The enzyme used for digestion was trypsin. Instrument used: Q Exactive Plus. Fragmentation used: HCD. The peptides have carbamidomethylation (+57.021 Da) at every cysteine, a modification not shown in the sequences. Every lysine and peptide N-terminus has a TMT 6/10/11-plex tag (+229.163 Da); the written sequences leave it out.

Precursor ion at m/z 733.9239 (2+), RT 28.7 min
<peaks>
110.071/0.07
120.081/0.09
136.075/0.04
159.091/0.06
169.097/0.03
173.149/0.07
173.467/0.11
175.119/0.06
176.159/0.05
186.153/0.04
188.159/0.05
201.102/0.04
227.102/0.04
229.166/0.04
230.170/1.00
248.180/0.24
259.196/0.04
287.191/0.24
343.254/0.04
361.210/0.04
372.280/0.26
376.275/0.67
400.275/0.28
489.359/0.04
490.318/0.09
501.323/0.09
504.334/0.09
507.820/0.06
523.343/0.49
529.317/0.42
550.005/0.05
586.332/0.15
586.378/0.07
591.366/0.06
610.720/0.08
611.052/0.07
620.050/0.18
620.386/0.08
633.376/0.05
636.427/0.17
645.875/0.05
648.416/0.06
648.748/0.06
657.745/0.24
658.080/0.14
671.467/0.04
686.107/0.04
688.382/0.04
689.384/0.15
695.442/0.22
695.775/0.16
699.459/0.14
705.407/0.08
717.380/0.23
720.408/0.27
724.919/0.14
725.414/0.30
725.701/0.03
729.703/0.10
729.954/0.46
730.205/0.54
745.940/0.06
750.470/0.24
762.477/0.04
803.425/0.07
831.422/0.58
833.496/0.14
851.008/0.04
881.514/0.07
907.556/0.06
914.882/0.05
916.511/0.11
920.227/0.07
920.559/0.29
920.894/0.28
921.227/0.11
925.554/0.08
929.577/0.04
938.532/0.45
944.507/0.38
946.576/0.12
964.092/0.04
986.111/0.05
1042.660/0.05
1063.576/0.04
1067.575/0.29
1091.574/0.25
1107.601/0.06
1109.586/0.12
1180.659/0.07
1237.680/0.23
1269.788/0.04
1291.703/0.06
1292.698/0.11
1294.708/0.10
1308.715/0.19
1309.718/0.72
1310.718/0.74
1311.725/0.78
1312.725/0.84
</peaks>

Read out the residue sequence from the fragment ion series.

The precursor m/z of 733.9239 at charge 2+ translates to a neutral mass of 1465.833 Da.

y series, read from the C-terminus, beginning at water plus a proton (19.018):
y1 376.275: +357.257 = K(+229.16)
y2 523.343: +147.068 = F
y3 636.427: +113.084 = L/I
y4 750.470: +114.043 = N
y5 881.514: +131.044 = M
y6 938.532: +57.018 = G
y7 1067.575: +129.043 = E
y8 1180.659: +113.084 = L/I
Difference between MH+ and the last y ion: 286.18 = G with the terminal +229.16

b ladder (N-terminus first), start = proton (1.007):
b1 287.191: +286.184 = G with the terminal +229.16
b2 400.275: +113.084 = L/I
b3 529.317: +129.042 = E
b5 717.380: +188.063 = a gap that may be G + M, or S + T (this step gives no order)
b6 831.422: +114.042 = N
b7 944.507: +113.085 = L/I
b8 1091.574: +147.067 = F
Gap from the last b ion to MH+ - H2O: 357.26 = K(+229.16)

The peptide matched here is GIEGMNIFK; its mass is calculated as 1465.837 Da. The masses do not tell L from I, so that choice is not read from the ladders.

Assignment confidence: 99%
What each peak is:
m/z 120.081: immonium F
m/z 230.170: whole tag
m/z 259.196: a_1
m/z 287.191: b_1
m/z 372.280: a_2
m/z 376.275: y_1
m/z 400.275: b_2
m/z 501.323: a_3
m/z 523.343: y_2
m/z 529.317: b_3
m/z 636.427: y_3
m/z 689.384: a_5
m/z 717.380: b_5
m/z 724.919: precursor-18^2
m/z 725.414: precursor-17^2
m/z 750.470: y_4
m/z 803.425: a_6
m/z 831.422: b_6
m/z 881.514: y_5
m/z 916.511: a_7
m/z 938.532: y_6
m/z 944.507: b_7
m/z 1063.576: a_8
m/z 1067.575: y_7
m/z 1091.574: b_8
m/z 1180.659: y_8